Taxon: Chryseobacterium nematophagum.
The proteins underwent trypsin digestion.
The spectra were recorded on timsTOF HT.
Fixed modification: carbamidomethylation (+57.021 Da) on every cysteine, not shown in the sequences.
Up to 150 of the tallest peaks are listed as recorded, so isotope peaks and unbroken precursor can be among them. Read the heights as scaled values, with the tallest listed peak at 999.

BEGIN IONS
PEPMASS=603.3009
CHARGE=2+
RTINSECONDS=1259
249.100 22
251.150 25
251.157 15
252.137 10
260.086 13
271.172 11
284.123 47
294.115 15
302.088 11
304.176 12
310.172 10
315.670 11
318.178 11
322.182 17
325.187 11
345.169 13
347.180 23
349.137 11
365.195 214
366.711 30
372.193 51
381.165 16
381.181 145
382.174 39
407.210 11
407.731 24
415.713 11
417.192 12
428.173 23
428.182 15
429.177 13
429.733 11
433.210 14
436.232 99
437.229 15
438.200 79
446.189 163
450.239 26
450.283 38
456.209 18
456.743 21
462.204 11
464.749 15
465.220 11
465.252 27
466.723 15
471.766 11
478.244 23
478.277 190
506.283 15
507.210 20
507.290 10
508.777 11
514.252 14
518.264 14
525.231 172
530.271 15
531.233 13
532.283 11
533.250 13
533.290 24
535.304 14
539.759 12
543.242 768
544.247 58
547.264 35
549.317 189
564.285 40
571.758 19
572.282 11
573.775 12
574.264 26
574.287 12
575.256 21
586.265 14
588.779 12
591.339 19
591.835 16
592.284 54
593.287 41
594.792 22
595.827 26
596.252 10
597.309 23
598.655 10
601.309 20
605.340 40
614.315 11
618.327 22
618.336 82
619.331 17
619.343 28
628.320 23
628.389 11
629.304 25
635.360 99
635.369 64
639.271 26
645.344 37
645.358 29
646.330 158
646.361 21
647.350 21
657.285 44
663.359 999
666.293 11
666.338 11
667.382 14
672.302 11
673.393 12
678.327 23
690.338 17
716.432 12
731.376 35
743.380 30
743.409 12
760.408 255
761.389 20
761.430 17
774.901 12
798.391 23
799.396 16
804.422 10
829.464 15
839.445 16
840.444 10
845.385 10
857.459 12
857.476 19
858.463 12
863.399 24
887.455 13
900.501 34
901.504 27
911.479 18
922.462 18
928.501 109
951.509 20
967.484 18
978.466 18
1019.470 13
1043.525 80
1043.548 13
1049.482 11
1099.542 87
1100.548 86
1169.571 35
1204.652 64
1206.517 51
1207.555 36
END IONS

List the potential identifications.
VQHIANPPADGS, probability 99%

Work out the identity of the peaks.
y4 = 349.137, y5 = 446.189, y6 = 543.242, y7 = 657.285, y10 = 978.466, b3 = 365.195, b4 = 478.277, b5 = 549.317, b6 = 663.359, b7 = 760.408, b8 = 857.459, b9 = 928.501, b9^2 = 464.749, b10 = 1043.525, y3-H2O = 260.086, y5-H2O = 428.182, y6-H2O = 525.231, y7-H2O = 639.271, b3-H2O = 347.180, b5-NH3 = 532.283, b6-H2O = 645.344, b6-NH3 = 646.330, b7-NH3 = 743.380, b7-NH3^2 = 372.193, b8-H2O = 839.445, b9-NH3 = 911.479, a4 = 450.283, a6 = 635.360, a8 = 829.464, a9 = 900.501, precursor-NH3^2 = 594.792, int(HI) = 251.150, int(PAD) = 284.123, int(HIAN) = 436.232, int(PPADG) = 438.200, y6 iso1 = 544.247, b8-H2O iso1 = 840.444, b8 iso1 = 858.463, a9 iso1 = 901.504

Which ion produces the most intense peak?
The peak at m/z 663.359 is the ion b6, which here means the first 6 residues (VQHIAN), charge 1+.

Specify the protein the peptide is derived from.
DUF4377 domain-containing protein (D1631_09480, A0A3M7TF52), residues 94 to 105 (shared; other genes: 1).

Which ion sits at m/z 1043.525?
m/z 1043.525: b10, the first 10 residues (VQHIANPPAD), charge 1+.